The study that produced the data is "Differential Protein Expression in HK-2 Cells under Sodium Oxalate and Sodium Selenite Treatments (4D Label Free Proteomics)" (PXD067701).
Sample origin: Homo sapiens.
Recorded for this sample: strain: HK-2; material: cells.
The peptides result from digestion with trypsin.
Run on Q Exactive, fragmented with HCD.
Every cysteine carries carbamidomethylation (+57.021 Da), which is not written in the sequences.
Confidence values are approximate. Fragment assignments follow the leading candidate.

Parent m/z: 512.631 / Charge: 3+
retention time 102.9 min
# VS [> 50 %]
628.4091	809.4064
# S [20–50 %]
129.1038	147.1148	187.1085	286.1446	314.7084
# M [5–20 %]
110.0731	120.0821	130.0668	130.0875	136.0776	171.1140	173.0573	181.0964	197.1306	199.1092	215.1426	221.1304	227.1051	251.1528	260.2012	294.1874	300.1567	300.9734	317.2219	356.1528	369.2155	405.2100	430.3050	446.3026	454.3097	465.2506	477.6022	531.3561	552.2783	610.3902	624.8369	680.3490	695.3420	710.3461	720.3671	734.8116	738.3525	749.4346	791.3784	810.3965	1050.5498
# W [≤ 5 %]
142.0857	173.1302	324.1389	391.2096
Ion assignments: 147.1148 y(1) +K, 260.2012 y(2) +L, 317.2219 y(3) +G, 430.3050 y(4) +L, 531.3561 y(5) +T, 628.4091 y(6) +P, 314.7084 y(6)(2+), 465.2506 b(4), 552.2783 b(5) +S, 738.3525 b(6) +W, 809.4064 b(7) +A, 405.2100 b(7)(2+), 129.1038 y(1)-H2O, 130.0875 y(1)-NH3, 610.3902 y(6)-H2O, 720.3671 b(6)-H2O, 791.3784 b(7)-H2O, 187.1085 a(2), 171.1140 int AV, 197.1306 int VP, 199.1092 int PT, 215.1426 int TL, 251.1528 int LH, 369.2155 int AVPT, 110.0731 imm H
Likeliest peptide: DVLHSWAVPTLGLK
Assignment confidence: 99%
PTMs: none
Formula: C72H114N18O19
Calculated mass: 1534.8508 Da
Matched intensity: 67%
Cleavages seen: 10 of 13
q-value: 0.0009
Source protein: Cytochrome c oxidase subunit 2 (MT-CO2, P00403)